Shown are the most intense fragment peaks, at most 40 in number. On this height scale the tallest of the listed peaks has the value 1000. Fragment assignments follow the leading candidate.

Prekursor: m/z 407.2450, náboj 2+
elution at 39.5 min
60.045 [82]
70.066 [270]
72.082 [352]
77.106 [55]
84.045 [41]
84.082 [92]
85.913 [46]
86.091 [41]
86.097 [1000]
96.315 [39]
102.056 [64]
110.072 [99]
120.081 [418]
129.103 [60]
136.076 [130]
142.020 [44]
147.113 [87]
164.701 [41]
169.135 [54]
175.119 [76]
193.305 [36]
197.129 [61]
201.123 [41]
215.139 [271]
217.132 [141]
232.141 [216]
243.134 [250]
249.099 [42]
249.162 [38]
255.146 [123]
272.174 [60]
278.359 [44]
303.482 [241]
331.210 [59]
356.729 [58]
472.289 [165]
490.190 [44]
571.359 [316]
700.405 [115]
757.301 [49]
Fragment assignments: imm L/I = 86.097; imm V = 72.082; y5+ = 571.359; a2+ = 215.139; imm P = 70.066; b2+ = 243.134; y4+ = 472.289; y2-NH3+ = 255.146; y6+ = 700.405; imm S = 60.045; y1+ = 175.119; imm E = 102.056; y2+ = 272.174; imm E-H2O = 84.045; internal SI = 201.123
Hits: {"IEVSIPR": "98%"}
Elemental formula: C36H64N10O11
Error: -0.2 ppm
Intensity explained: 59%
Observed mass: 812.475 Da
Stretches of unproven order: S4-I5

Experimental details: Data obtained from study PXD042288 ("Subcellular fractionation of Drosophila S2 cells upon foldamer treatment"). The material is from Drosophila melanogaster. Cells were separated with a subcellular protein fractionation kit with an adapted MNase step, then digested by iST with SP3. Peptides were run on nanoLC C18 with a 50-min gradient and DDA on a Q Exactive HF or Orbitrap Exploris 480. Sample conditions: material: cultured cells; medium: Schneider's Drosophila medium; time: 48 h. The proteins had been digested by trypsin. Setup: Q Exactive HF, HCD.